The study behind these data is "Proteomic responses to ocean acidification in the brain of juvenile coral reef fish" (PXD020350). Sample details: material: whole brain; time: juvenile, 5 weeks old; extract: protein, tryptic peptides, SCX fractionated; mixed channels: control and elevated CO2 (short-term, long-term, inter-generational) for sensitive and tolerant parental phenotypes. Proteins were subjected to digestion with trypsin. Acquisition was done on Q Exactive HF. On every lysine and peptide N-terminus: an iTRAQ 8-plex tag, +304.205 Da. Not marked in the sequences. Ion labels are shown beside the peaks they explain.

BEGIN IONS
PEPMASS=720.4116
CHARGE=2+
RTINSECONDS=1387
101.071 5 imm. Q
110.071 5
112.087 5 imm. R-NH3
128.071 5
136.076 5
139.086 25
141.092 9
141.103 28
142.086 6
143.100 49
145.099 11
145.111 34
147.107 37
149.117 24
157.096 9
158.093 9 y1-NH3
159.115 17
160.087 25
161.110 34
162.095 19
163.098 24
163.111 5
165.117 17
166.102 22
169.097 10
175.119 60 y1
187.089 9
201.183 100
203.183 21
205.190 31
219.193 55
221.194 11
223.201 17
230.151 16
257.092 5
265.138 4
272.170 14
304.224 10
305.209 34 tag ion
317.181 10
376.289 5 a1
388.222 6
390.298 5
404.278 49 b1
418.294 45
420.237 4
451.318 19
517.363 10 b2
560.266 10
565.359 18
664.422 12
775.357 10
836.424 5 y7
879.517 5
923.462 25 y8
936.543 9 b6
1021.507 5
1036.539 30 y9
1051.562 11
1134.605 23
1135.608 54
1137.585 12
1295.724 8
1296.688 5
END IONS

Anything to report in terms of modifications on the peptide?
Negative.

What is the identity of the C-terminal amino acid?
The residue is arginine (R).

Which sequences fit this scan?
VISGQFVTER
Confidence in the match: 0.99

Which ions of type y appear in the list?
y1, y7, y8 and y9.